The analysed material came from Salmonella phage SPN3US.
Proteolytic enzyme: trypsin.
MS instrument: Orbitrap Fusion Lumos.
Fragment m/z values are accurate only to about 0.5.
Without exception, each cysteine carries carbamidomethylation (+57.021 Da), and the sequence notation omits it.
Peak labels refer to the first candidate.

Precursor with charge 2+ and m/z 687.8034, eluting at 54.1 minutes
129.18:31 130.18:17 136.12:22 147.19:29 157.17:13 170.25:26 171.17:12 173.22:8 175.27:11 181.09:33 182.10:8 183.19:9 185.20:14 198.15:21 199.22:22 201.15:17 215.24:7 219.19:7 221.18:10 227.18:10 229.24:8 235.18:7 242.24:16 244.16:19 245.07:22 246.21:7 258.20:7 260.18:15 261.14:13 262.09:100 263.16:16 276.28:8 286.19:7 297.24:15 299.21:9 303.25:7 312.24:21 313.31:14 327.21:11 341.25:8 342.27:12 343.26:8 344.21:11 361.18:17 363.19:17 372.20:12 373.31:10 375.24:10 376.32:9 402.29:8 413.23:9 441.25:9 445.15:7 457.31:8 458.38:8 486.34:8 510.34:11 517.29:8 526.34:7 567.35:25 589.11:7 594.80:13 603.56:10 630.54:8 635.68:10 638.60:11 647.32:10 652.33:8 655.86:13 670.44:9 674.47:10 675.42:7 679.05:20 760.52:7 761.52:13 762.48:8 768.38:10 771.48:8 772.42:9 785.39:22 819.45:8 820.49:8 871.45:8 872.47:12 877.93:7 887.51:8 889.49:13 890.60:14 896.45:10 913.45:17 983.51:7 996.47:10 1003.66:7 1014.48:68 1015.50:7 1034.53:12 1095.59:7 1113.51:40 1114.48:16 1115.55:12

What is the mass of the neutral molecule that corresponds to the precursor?
With 1.00728 as the proton mass, (m/z − 1.00728) × 2 = 1373.592 Da.

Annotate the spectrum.
y1 147.19, y2 276.28, y3 363.19, y4 510.34, y5 567.35, y6 785.39, y7 913.45, y7^2+ 457.31, y8 1014.48, y9 1113.51, b2 262.09, b3 361.18, y1-18 129.18, y2-18 258.20, y6-17 768.38, y7-17 896.45, y8-18 996.47, y9-18 1095.59, b2-18 244.16, b2-17 245.07, b3-17 344.21, b4-17 445.15, precursor-18^2+ 679.05, y8 isotope 1015.50, y9 isotope 1114.48

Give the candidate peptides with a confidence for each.
NM(+15.99)VTQW(+31.99)GFSEK 90%